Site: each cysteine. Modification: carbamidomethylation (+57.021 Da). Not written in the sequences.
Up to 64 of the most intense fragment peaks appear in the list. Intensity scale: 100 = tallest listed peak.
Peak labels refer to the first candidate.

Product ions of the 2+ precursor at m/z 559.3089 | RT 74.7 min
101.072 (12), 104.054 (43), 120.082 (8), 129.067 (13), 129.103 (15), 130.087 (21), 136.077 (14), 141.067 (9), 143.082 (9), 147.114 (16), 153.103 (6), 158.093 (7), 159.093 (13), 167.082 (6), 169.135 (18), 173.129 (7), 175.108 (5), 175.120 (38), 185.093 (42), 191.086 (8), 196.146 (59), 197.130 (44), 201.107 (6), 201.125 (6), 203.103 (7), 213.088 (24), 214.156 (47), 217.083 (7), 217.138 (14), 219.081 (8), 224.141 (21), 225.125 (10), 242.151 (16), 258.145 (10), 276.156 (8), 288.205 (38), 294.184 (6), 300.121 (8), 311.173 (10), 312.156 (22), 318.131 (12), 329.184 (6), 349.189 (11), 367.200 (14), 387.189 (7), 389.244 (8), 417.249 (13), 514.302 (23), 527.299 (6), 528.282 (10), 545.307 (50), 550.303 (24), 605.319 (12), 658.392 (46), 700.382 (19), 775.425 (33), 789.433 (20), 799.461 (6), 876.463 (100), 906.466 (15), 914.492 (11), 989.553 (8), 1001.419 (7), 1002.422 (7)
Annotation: y1+ (175.120), y2+ (288.205), y3+ (417.249), y4+ (545.307), y5+ (658.392), y6+ (789.433), y7+ (876.463), y8+ (989.553), b2+ (242.151), b3+ (329.184), y1-NH3+ (158.093), y4-H2O+ (527.299), y4-NH3+ (528.282), b2-H2O+ (224.141), b2-NH3+ (225.125), b3-H2O+ (311.173), b3-NH3+ (312.156), a1+ (101.072), a2+ (214.156), prec-H2O++ (550.303), LS-CO internal (173.129), SM-CO internal (191.086), LS internal (201.125), SM internal (219.081), immonium M (104.054)
Peptide: QLSMIQEIR
Assignment confidence: almost certain, 99%
Alternatives: none in contention
Modifications: none | Theoretical neutral mass: 1116.5961 Da | Mass error: +6.4 ppm | Backbone bonds with an ion: 8 of 8 | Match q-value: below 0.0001 | Order taken from the database: none
Probable second peptide in the scan: DPMGLSEIEK (2+), giving y1+ (147.114), b2+ (213.088), y2+ (276.156), y3+ (389.244), y5+ (605.319), y7+ (775.425), y8+ (906.466)

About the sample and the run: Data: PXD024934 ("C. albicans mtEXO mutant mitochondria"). Sample from Candida albicans. The sample: material: isolated mitochondria; extract: FASP trypsin digest. The digestion used trypsin. Instrument: LTQ Orbitrap Elite, HCD.